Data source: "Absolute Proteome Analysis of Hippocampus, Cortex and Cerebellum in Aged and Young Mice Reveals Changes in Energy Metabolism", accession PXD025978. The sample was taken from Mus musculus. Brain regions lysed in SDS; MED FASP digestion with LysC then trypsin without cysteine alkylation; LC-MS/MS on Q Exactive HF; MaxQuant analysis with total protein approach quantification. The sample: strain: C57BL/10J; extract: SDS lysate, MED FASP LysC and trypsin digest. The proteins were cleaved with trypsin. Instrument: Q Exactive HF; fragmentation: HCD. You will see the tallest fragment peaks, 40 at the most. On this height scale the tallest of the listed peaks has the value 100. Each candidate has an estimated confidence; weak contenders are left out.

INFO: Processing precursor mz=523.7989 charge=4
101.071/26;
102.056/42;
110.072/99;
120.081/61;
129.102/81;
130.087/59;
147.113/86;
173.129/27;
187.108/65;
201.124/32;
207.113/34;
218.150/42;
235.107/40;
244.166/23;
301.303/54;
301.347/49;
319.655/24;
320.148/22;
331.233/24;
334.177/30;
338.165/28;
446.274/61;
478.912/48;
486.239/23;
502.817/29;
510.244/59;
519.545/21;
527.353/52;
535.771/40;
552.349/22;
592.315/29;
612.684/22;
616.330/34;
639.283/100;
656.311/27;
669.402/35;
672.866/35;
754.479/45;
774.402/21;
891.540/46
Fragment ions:
y_1 +K 147.113
y_2 +A 218.150
y_3 +L 331.233
y_5 +PV 527.353
y_7 +NL 754.479
y_8 +H 891.540
y_8(2+) 446.274
y_9(2+) +I 502.817
y_10(2+) +V 552.349
y_12(2+) +SF 669.402
y_16(3+) 612.684
b_3(2+) +QQR 207.113
b_5 +NE 656.311
y_1-18 129.102
y_1-17 130.087
y_2-17 201.124
b_4-17 510.244
b_5-17 639.283
b_5-18(2+) 319.655
b_5-17(2+) 320.148
b_8-18(2+) 486.239
b_9-18(2+) 535.771
b_10-18(2+) 592.315
b_13-18(2+) 774.402
a_1 101.071
precursor-17(4+) 519.545
int(VS) 187.108
int(SF) 235.107
int(VSF) 334.177
imm E 102.056
imm H 110.072
imm F 120.081
Call: QQRNEVSFVIHNLPVLAK
Probability correct: 99%
Other contenders: none found
Modified residues: none | Chemical formula: C94H154N28O26 | Precursor error: +3.6 ppm | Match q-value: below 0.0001 | Protein: Selenide, water dikinase 1 (Sephs1, Q8BH69) | Protein positions: 281-298 | Neutral mass: 2091.166 Da | Order not shown by the fragments: N4-E5, S7-F8, N12-L13, P14-V15